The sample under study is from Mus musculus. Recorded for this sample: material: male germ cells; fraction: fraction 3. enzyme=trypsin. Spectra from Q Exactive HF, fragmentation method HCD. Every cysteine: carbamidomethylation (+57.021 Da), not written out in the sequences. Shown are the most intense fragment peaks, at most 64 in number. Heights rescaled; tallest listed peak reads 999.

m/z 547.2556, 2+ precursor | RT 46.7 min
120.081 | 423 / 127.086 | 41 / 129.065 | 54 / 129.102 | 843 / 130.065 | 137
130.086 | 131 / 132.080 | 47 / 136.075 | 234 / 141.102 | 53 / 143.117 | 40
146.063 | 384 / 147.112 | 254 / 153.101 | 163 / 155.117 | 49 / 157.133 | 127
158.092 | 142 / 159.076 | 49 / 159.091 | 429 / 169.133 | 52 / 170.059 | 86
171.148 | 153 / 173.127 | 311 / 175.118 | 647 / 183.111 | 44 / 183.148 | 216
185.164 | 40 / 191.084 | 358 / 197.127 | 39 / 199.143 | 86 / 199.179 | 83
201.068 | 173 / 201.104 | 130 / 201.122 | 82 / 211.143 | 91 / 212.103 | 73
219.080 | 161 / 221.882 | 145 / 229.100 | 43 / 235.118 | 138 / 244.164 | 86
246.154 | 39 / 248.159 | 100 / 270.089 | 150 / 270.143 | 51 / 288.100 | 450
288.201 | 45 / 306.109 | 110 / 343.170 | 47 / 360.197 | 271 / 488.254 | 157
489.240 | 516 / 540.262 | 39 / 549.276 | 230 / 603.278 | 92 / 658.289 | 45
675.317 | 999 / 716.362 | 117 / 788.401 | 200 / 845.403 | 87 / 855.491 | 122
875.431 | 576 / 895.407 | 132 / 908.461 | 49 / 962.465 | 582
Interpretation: MSSLWENAR
How sure: high
Other possibilities: none close
Formula: C46H72N14O15S
Calculated monoisotopic mass: 1092.5022 Da
Share of listed intensity explained: 51%
Bond coverage: 8 of 8
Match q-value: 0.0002
Protein: Fanconi anemia group G protein homolog (Fancg, Q9EQR6)
Protein's organism: Mus musculus
Measured neutral mass: 1092.497 Da
Residues the ladder does not order: none
Peaks accounted for:
120.081 | 423 = ? / 127.086 | 41 = ? / 129.065 | 54 = ? / 129.102 | 843 = ? / 130.065 | 137 = ?
130.086 | 131 = ? / 132.080 | 47 = ? / 136.075 | 234 = ? / 141.102 | 53 = ? / 143.117 | 40 = ?
146.063 | 384 = ? / 147.112 | 254 = ? / 153.101 | 163 = ? / 155.117 | 49 = ? / 157.133 | 127 = ?
158.092 | 142 = y_1-NH3+ / 159.076 | 49 = ? / 159.091 | 429 = immonium W / 169.133 | 52 = ? / 170.059 | 86 = ?
171.148 | 153 = ? / 173.127 | 311 = internal-SL-CO / 175.118 | 647 = y_1+ / 183.111 | 44 = internal-SL-H2O / 183.148 | 216 = ?
185.164 | 40 = ? / 191.084 | 358 = a_2+ / 197.127 | 39 = ? / 199.143 | 86 = ? / 199.179 | 83 = ?
201.068 | 173 = b_2-H2O+ / 201.104 | 130 = ? / 201.122 | 82 = internal-SL / 211.143 | 91 = ? / 212.103 | 73 = ?
219.080 | 161 = b_2+ / 221.882 | 145 = ? / 229.100 | 43 = ? / 235.118 | 138 = ? / 244.164 | 86 = ?
246.154 | 39 = y_2+ / 248.159 | 100 = ? / 270.089 | 150 = ? / 270.143 | 51 = ? / 288.100 | 450 = b_3-H2O+
288.201 | 45 = ? / 306.109 | 110 = b_3+ / 343.170 | 47 = y_3-NH3+ / 360.197 | 271 = y_3+ / 488.254 | 157 = ?
489.240 | 516 = y_4+ / 540.262 | 39 = ? / 549.276 | 230 = ? / 603.278 | 92 = ? / 658.289 | 45 = y_5-NH3+
675.317 | 999 = y_5+ / 716.362 | 117 = ? / 788.401 | 200 = y_6+ / 845.403 | 87 = ? / 855.491 | 122 = ?
875.431 | 576 = y_7+ / 895.407 | 132 = ? / 908.461 | 49 = ? / 962.465 | 582 = y_8+